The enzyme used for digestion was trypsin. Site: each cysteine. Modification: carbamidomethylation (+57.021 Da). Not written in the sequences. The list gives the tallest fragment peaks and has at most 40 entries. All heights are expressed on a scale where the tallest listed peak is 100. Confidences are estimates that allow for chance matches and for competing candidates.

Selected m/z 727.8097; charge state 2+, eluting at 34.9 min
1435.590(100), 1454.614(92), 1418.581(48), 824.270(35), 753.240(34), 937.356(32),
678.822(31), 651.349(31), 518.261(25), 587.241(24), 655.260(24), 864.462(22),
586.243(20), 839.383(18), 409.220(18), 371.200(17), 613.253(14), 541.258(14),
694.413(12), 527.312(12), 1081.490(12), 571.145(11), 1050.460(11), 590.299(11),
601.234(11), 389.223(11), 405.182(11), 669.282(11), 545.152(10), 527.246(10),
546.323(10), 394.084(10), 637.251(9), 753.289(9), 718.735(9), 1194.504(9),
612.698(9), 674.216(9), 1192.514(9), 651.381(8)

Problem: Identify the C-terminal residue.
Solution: Arginine, written R.

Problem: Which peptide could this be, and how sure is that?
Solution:
  FQELLAS[Phospho]PAY[Phospho]R (99%)

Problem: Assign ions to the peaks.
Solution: p at 1454.614 | y6 at 824.270 | y5 at 753.240 | y7 at 937.356 | p-98^2 at 678.822 | b4 at 518.261 | y5-98 at 655.260 | y4 at 586.243 | y7-98 at 839.383 | y9-98^2 at 541.258 | y9-98 at 1081.490 | y8 at 1050.460 | b3 at 405.182

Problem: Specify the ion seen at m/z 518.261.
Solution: What appears at m/z 518.261 is b4, namely the first 4 residues (FQEL), charge 1+.

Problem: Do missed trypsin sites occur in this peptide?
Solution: None were missed.